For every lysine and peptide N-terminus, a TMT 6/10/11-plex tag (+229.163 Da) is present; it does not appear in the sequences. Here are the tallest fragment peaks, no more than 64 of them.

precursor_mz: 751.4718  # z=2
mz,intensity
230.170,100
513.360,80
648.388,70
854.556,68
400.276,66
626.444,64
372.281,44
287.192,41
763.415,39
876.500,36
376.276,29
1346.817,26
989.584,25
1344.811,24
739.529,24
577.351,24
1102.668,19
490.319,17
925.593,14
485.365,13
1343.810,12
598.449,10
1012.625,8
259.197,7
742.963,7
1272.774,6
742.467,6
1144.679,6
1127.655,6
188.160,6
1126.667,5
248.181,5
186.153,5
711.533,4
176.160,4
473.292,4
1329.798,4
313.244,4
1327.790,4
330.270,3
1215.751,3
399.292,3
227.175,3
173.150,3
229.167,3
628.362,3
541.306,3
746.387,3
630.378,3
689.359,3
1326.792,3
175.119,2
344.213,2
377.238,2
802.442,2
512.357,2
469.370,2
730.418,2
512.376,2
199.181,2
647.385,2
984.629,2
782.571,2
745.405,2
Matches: {"GILLLDASNK": "near certain, 99%"}
Modifications: only the fixed ones
Precursor error: +0.6 ppm
Share of listed intensity explained: 84%
Backbone bonds with an ion: 9 of 9
Observed mass: 1500.929 Da
Order taken from the database: none
Annotated peaks:
376.28 → y1
490.32 → y2
577.35 → y3
648.39 → y4
763.42 → y5
876.50 → y6
989.58 → y7
1102.67 → y8
1215.75 → y9
287.19 → b1
400.28 → b2
513.36 → b3
626.44 → b4
739.53 → b5
854.56 → b6
925.59 → b7
1012.63 → b8
1126.67 → b9
473.29 → y2-17
630.38 → y4-18
745.41 → y5-18
746.39 → y5-17
259.20 → a1
372.28 → a2
485.37 → a3
598.45 → a4
711.53 → a5
984.63 → a8
742.47 → precursor-18(2+)
742.96 → precursor-17(2+)
199.18 → internal IL-28
227.18 → internal IL
230.17 → cleaved tag

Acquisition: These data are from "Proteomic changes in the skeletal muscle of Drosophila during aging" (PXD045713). The sample under study is from Drosophila melanogaster. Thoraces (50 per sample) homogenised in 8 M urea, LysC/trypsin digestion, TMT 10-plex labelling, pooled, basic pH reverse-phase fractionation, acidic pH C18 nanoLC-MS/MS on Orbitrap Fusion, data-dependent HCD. The sample: run type: fraction series; strain: w1118; material: thorax (skeletal muscle), male; mixed conditions: age 1 week and 8 weeks; fraction: 11. Enzymatic digestion was performed using trypsin. Note that the data were acquired on Orbitrap Fusion with HCD fragmentation.